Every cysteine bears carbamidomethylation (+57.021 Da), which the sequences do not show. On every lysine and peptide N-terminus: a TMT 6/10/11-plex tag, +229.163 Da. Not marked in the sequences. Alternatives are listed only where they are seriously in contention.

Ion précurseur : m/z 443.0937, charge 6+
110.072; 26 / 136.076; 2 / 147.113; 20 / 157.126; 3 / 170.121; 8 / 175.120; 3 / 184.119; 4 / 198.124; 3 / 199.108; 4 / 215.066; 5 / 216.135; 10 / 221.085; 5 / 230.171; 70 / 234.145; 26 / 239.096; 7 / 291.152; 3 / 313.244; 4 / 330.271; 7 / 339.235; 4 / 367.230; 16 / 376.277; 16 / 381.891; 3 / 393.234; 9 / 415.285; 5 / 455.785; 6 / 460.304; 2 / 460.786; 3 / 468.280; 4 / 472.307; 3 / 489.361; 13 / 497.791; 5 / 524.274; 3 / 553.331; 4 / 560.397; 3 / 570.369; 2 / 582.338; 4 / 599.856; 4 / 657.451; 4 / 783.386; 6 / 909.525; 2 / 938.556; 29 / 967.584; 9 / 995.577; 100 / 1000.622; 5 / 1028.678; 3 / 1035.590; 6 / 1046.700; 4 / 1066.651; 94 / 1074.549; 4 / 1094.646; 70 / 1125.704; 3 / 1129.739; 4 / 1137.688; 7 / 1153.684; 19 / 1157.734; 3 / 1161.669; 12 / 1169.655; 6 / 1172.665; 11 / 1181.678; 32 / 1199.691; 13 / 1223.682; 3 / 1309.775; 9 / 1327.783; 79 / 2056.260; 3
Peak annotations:
376.28: y1
489.36: y2
560.40: y3
657.45: y4
367.23: b1
184.12: b1++
553.33: b3
783.39: b5
1223.68: b7-CH4SO
339.24: a1
110.07: imm H
230.17: intact tag
Shortlist:
- HVSDDM[Oxidation]KTHKNPALK [0.90]
Formula: C105[13C]16H201N27[15N]4O32S | Monoisotopic mass: 2652.5193 Da | Error: -0.3 ppm | Matched intensity: 20% | Bond coverage: 7 of 14 | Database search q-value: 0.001 | Protein match: Adenylyl cyclase-associated protein 1 (CAP1, Q01518) | Position in protein: 273-287 | Organism: Homo sapiens

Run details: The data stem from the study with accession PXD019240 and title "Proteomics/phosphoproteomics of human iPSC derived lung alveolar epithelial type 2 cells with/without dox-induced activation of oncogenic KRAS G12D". The material is from Homo sapiens. Conditions of this sample: strain: iPSC line with NKX2-1 GFP and SFTPC tdTomato reporters; material: iPSC-derived alveolar epithelial type 2 cells; genotype: doxycycline-inducible KRAS G12D in AAVS1; extract: whole proteome; tmt mix: doxycycline vs vehicle. Digested with trypsin. Tandem mass spectra were obtained on Q Exactive HF-X. These are deconvoluted peaks, so an ion of higher charge, the precursor included, can appear at its 1+ m/z.